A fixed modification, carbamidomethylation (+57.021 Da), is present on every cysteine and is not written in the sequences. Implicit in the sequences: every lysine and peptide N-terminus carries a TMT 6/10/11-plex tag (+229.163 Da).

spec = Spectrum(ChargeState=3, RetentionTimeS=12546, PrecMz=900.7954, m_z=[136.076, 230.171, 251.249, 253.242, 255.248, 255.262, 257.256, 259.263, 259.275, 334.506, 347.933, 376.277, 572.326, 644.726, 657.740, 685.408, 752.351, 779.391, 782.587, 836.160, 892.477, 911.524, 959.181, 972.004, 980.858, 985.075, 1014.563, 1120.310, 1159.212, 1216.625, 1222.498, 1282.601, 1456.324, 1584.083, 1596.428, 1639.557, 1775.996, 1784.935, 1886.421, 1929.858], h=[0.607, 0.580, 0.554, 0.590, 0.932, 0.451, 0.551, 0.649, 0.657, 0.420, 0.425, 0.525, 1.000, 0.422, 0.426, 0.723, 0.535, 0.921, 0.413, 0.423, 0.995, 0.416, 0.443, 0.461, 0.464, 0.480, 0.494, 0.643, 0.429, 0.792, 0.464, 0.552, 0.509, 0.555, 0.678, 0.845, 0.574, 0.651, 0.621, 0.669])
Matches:
1. DVAGLTDISDNIMAYLCNEK 90%
PTMs: only the fixed ones; Elemental formula: C110[13C]8H192N26[15N]2O39S2; Theoretical neutral mass: 2699.3552 Da; Backbone bonds with an ion: 7 of 19; Source protein: Collagen, type VI, alpha (MGAL_10B022863, A0A8B6H779); Neutral mass: 2699.364 Da; Order taken from the database: D1-G4, T6-I8, S9-D10, N11-Y15, C17-E19
Fragment assignments: 136.076 is immonium Y; 230.171 is tag ion; 376.277 is y1; 572.326 is b4; 685.408 is b5; 779.391 is y4; 892.477 is y5; 1014.563 is b8; 1216.625 is b10

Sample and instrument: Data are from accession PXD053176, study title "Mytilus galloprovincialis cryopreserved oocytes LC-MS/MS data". The sample originates from Mytilus galloprovincialis. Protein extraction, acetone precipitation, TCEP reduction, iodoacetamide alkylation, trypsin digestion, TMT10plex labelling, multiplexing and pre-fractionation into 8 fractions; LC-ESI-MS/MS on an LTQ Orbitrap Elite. Sample conditions: material: oocytes; multiplexed conditions: seawater control, DMSO 1.5 M, ethylene glycol 1.5 M, each cryoprotectant with flash freezing or monitored slow freezing; fraction: 5. Digestion was done with trypsin. MS used: LTQ Orbitrap Elite.